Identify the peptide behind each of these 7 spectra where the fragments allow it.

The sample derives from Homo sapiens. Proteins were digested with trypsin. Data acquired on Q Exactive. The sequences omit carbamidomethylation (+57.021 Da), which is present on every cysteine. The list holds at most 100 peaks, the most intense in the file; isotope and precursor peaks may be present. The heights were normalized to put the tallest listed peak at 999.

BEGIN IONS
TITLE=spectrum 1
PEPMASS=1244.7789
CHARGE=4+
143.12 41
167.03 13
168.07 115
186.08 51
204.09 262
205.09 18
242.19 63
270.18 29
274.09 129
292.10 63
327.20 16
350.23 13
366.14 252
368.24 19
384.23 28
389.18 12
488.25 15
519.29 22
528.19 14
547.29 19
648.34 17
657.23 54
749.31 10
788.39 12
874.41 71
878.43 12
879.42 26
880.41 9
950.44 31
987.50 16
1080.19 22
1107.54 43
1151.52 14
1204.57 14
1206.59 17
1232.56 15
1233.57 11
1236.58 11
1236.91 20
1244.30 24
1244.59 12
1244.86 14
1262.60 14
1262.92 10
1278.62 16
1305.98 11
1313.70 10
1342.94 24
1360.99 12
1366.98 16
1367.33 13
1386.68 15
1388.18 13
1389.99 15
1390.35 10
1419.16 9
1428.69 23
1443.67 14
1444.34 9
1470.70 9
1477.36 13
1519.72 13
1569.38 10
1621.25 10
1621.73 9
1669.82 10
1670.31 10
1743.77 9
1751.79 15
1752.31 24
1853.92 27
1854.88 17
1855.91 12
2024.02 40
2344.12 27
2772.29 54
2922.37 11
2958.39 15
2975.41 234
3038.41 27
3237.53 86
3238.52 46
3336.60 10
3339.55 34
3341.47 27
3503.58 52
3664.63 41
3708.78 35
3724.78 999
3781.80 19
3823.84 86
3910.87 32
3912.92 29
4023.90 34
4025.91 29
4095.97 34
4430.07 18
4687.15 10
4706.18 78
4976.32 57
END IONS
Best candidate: no peptide assigned

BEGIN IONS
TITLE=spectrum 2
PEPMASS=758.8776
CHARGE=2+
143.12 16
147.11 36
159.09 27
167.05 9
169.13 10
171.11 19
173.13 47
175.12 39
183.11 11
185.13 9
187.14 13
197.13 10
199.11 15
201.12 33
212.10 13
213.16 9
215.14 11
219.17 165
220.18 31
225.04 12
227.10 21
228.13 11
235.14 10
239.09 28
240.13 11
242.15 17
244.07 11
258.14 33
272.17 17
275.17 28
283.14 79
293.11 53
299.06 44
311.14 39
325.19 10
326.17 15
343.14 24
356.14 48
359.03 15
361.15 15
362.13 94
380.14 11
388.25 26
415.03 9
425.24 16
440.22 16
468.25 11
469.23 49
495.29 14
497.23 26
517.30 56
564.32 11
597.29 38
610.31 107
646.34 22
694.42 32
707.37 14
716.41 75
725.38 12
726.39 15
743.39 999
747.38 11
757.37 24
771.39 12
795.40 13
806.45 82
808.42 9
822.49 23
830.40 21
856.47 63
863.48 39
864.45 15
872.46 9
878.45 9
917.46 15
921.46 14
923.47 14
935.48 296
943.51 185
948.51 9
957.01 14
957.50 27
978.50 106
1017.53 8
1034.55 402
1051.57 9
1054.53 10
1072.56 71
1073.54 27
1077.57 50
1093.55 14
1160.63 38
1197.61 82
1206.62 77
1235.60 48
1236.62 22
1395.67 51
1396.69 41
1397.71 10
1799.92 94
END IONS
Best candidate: YFEVDFPMIVTR
Probability correct: 0.75
Labelled peaks: 978.50 y8; 283.14 a2; 1206.62 y10; 716.41 y6; 1077.57 y9; 863.48 y7; 311.14 b2; 175.12 y1

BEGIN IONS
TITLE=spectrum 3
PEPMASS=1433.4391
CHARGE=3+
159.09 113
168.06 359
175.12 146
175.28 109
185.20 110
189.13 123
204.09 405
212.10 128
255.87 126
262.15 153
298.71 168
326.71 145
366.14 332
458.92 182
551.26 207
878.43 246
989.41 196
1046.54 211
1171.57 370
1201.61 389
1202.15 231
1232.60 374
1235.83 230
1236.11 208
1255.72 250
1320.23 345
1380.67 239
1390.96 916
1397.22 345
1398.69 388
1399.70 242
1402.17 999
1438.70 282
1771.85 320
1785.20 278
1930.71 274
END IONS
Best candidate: no peptide assigned

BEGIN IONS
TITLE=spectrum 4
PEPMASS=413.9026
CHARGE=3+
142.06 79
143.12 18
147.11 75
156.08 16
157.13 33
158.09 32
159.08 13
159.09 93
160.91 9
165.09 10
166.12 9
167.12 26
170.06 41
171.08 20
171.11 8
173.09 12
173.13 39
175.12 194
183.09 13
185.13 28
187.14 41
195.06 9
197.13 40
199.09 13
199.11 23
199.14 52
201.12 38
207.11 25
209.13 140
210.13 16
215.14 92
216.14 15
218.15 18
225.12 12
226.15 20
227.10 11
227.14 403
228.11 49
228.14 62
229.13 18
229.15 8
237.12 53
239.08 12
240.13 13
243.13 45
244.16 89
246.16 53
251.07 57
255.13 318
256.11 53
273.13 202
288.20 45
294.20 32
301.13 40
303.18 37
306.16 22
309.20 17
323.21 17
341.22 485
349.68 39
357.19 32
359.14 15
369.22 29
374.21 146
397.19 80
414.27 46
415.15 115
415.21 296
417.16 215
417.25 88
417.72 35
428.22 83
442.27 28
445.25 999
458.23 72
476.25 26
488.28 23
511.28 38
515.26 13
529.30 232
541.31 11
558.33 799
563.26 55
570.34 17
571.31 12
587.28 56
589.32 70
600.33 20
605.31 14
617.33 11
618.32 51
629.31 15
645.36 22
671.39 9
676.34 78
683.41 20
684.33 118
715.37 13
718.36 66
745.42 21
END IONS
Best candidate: LENIAKTEPPK
Probability correct: 0.75
Labelled peaks: 341.22 y3; 227.14 y2-NH3; 215.14 a2; 244.16 y2; 147.11 y1; 228.14 y2-NH3 isotope; 243.13 b2; 226.15 y2-H2O; 323.21 y3-H2O; 216.14 a2 isotope; 571.31 y5; 225.12 b2-H2O; 171.11 y3++

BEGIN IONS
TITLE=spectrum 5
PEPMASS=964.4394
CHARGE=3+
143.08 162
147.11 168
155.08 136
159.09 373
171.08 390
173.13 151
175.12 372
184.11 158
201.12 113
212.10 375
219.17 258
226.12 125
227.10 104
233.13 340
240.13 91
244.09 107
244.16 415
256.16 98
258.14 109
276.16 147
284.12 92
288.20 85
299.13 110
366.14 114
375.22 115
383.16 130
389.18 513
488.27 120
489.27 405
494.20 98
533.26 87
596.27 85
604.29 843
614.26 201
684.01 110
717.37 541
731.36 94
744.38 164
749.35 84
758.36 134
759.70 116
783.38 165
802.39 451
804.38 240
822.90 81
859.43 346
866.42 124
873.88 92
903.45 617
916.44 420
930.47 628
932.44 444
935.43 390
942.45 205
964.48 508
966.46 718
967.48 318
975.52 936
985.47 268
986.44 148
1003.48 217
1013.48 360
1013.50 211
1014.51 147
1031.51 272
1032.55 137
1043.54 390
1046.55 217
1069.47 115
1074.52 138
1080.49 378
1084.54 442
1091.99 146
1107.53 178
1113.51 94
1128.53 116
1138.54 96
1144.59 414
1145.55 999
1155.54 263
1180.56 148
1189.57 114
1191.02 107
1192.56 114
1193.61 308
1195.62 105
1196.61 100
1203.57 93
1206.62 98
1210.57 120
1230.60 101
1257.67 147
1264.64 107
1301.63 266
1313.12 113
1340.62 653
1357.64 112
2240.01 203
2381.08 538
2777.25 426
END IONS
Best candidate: not identified

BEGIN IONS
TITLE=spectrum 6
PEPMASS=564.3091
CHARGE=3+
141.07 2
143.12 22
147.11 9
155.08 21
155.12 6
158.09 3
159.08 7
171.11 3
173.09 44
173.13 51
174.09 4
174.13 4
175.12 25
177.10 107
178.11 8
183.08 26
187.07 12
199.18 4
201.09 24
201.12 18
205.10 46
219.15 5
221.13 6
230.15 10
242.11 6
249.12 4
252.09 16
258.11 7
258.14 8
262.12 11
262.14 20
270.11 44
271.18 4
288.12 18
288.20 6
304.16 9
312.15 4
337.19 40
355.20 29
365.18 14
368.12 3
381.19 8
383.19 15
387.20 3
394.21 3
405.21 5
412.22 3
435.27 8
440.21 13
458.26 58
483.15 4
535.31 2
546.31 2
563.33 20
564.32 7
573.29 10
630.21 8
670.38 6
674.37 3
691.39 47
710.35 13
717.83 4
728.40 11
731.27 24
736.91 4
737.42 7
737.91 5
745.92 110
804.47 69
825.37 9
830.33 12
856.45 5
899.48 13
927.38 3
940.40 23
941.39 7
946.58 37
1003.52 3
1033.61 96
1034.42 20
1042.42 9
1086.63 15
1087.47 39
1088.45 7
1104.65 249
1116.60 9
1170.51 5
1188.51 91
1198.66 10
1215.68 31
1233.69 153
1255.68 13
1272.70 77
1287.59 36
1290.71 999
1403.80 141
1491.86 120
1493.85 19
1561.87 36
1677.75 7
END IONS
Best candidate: none found

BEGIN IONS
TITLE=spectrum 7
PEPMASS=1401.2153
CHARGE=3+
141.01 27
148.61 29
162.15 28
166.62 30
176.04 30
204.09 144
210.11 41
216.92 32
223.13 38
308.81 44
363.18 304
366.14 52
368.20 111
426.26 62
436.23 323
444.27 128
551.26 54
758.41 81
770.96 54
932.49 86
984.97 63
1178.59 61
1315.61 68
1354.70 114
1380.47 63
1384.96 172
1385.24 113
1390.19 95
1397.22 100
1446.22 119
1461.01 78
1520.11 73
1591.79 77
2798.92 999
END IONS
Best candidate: no confident match